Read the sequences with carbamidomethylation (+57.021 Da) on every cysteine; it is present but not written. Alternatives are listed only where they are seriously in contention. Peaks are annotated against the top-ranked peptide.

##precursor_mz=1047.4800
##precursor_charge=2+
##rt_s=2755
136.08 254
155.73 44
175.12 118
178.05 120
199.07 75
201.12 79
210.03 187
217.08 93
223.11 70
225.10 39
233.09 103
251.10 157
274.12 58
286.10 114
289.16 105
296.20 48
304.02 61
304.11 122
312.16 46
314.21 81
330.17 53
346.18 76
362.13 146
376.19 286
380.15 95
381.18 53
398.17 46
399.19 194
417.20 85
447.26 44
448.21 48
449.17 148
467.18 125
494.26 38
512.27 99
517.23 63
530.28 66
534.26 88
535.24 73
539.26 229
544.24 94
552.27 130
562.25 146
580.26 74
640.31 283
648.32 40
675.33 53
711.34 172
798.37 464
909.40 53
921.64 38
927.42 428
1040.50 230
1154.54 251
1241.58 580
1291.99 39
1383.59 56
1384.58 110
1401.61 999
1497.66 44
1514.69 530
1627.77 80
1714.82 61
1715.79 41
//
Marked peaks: 175.12 (y1 +R); 289.16 (y2 +N); 376.19 (y3 +S); 539.26 (y4 +Y); 640.31 (y5 +T); 711.34 (y6 +A); 798.37 (y7 +S); 927.42 (y8 +E); 1040.50 (y9 +L); 1154.54 (y10 +N); 1241.58 (y11 +S); 1401.61 (y12 +C); 1514.69 (y13 +L); 1627.77 (y14 +L); 1714.82 (y15 +S); 251.10 (b2 +YS); 380.15 (b3 +E); 467.18 (b4 +S); 580.26 (b5 +L); 909.40 (y8-H2O); 1384.58 (y12-NH3); 1497.66 (y13-NH3); 233.09 (b2-H2O); 362.13 (b3-H2O); 449.17 (b4-H2O); 562.25 (b5-H2O); 675.33 (b6-H2O); 223.11 (a2); 552.27 (a5); 199.07 (internal SE-H2O); 201.12 (internal SL); 217.08 (internal SE); 274.12 (internal LC); 286.10 (internal SES-H2O); 296.20 (internal SLL-H2O); 304.11 (internal SES); 312.16 (internal ESL-H2O); 314.21 (internal SLL); 330.17 (internal ESL); 417.20 (internal SESL); 136.08 (immonium Y)
Assignment: YSESLLCSNLESATYSNR (99%)
Molecular formula: C87H136N24O34S
Intensity explained: 82%
Backbone bonds with an ion: 16 of 17
Protein: Mitochondrial import receptor subunit TOM34 (TOMM34, Q15785)
Taxon: Homo sapiens
Observed mass: 2092.945 Da

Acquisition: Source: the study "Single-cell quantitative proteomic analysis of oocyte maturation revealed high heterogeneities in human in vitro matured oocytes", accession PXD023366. This one is from Homo sapiens. Experimental condition: material: oocyte (single cell); time: metaphase II; treatment: in vivo maturation. Protease for the digest: trypsin. Peptides were fragmented with HCD and the spectra were recorded on Q Exactive HF.